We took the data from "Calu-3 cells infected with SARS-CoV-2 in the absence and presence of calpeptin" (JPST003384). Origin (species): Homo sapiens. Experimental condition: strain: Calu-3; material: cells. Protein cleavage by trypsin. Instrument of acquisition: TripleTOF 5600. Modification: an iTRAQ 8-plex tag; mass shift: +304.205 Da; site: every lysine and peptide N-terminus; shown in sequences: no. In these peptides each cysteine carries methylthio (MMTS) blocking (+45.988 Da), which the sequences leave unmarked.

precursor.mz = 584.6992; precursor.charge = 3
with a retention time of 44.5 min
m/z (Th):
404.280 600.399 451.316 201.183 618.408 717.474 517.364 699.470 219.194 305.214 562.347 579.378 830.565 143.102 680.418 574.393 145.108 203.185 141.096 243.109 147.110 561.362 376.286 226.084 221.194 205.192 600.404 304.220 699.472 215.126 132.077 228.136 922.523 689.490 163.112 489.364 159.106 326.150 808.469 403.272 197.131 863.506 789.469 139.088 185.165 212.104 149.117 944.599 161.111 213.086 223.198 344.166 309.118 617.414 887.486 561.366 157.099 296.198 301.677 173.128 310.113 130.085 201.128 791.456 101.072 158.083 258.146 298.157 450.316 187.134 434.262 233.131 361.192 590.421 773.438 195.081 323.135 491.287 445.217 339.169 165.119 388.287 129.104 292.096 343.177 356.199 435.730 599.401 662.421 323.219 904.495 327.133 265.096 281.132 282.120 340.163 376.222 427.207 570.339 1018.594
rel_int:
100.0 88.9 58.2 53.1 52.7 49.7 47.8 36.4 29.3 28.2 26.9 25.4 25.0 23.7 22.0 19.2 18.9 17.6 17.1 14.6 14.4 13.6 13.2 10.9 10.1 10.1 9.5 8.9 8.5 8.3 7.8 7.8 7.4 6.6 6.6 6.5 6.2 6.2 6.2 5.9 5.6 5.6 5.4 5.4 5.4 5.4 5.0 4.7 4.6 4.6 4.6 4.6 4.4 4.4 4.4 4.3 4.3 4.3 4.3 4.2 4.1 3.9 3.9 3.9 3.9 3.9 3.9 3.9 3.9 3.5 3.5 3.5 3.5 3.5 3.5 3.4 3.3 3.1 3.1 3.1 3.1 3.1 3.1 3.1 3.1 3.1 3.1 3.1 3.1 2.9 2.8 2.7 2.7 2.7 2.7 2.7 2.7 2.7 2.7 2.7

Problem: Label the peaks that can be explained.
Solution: {"243.109": "int NQ", "305.214": "tag ion", "376.286": "a1", "404.280": "b1", "451.316": "y1", "489.364": "a2", "517.364": "b2", "561.362": "y2-H2O", "562.347": "y2-NH3", "579.378": "y2", "590.421": "a3", "600.404": "b3-H2O", "618.408": "b3", "662.421": "y3-H2O", "680.418": "y3", "699.470": "b4-H2O", "717.474": "b4", "791.456": "y4-NH3", "808.469": "y4", "830.565": "b5", "922.523": "y5", "944.599": "b6", "1018.594": "y6-NH3"}

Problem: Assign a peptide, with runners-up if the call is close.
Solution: VLTVINQTQK
Estimated probability: 0.99

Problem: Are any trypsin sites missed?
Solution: No missed sites.

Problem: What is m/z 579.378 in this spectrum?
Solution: m/z 579.378 is due to y2, that is, the last 2 residues (QK), charge 1+.